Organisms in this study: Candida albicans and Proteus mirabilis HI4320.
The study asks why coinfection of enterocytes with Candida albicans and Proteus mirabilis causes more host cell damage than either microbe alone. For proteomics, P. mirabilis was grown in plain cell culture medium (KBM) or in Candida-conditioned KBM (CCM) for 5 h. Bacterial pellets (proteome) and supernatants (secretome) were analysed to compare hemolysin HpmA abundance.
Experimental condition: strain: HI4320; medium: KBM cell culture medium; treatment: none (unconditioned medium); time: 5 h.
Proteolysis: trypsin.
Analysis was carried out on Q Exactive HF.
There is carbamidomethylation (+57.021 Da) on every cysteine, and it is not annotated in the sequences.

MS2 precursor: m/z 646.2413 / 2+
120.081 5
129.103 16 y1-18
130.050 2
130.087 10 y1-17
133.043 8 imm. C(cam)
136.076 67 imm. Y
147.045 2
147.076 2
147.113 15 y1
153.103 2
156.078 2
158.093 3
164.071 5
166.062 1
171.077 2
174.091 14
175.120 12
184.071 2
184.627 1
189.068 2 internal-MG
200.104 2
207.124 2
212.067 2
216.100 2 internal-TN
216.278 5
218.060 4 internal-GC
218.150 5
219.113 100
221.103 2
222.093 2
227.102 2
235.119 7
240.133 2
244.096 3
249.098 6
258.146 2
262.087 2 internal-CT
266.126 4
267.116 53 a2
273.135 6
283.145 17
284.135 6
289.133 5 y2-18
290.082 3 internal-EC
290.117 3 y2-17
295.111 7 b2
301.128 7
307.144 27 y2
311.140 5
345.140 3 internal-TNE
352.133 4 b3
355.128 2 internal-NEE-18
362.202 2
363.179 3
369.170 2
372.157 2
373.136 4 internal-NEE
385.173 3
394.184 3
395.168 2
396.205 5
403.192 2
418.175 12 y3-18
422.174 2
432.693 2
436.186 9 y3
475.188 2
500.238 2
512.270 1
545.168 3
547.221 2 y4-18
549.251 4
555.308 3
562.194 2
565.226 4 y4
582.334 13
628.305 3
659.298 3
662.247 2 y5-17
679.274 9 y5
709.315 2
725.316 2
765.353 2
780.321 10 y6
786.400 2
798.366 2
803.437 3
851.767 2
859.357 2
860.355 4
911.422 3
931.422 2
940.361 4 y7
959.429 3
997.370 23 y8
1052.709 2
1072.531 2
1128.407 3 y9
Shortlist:
  YMGCTNEECK, very high, 99%
Modified residues: only the fixed ones | Chemical formula: C50H78N14O20S3 | Mass error: +0.1 ppm | Bond coverage: 9 of 9 | Protein: DNA topoisomerase 1 (topA, B4EW25) | Residues: 728-737 | Protein's organism: Proteus mirabilis | Stretches of unproven order: none